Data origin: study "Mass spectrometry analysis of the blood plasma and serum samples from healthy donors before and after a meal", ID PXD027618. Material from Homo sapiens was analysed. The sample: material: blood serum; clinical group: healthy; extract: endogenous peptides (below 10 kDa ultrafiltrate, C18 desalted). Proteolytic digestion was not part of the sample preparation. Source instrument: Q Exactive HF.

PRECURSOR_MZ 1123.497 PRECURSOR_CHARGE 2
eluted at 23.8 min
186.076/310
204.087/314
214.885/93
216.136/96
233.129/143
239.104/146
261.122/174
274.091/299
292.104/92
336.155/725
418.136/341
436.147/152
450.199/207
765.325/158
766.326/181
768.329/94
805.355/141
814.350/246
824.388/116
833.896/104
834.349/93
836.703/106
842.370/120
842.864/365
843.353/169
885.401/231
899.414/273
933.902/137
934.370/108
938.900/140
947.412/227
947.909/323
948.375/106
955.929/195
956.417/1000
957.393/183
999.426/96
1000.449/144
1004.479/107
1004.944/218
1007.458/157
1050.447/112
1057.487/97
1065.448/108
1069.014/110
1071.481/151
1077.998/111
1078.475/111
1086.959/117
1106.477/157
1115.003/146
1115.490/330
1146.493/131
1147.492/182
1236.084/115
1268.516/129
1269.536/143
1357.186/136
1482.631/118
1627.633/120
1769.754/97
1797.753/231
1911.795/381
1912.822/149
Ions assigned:
239.104,y2
336.155,y3
450.199,y4
765.325,b9
999.426,b11
1268.516,b14
842.370,b19^2
955.929,b21^2
947.412,b21-NH3^2
1115.003,precursor-NH3^2
947.909,b21-NH3^2 M+1
Ranked matches:
#1 TGSGGPGNHPHGPDASAEGLNPYG (prob. 0.90)
Modifications: none | Elemental formula: C94H136N30O35 | Backbone bonds with an ion: 7 of 23 | Protein: Fermitin family homolog 3 (FERMT3, Q86UX7) | Species: Homo sapiens | Measured neutral mass: 2244.979 Da | Stretches of unproven order: T1-H9, P10-H11, G12-D14, A15-G19, Y23-G24